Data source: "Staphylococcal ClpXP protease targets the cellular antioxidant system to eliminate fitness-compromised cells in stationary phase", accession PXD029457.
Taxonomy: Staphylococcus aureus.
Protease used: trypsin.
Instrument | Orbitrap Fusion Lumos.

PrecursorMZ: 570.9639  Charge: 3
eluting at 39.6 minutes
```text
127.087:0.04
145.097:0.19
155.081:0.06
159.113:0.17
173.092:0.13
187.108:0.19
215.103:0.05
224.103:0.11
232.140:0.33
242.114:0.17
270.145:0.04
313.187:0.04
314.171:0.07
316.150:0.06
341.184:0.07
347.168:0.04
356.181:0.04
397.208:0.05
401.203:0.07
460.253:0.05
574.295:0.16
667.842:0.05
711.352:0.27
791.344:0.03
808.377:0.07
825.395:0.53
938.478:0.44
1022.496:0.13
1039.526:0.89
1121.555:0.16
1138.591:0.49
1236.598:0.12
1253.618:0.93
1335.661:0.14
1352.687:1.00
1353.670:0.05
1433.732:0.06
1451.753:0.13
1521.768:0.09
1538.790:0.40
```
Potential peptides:
- ATSVVDVTLNHNLDGR - 99%
PTMs: none; Formula: C71H119N23O26; Precursor mass error: +0.1 ppm; Explained intensity: 96%; Taxon: Staphylococcus aureus; Precursor neutral mass: 1709.870 Da
Peak identities: y2 at 232.140 | y3 at 347.168 | y4 at 460.253 | y5 at 574.295 | y6 at 711.352 | y6^2 at 356.181 | y7 at 825.395 | y8 at 938.478 | y9 at 1039.526 | y10 at 1138.591 | y11 at 1253.618 | y12 at 1352.687 | y13 at 1451.753 | y14 at 1538.790 | b2 at 173.092 | y7-17 at 808.377 | y9-17 at 1022.496 | y10-17 at 1121.555 | y11-17 at 1236.598 | y12-17 at 1335.661 | y12-18^2 at 667.842 | y13-18 at 1433.732 | y14-17 at 1521.768 | b2-18 at 155.081 | b3-18 at 242.114 | b4-18 at 341.184 | a2 at 145.097 | internal-SV-28 at 159.113 | internal-SV at 187.108 | internal-VD at 215.103 | internal-VVD at 314.171 | internal-DVT at 316.150 | internal-SVVD at 401.203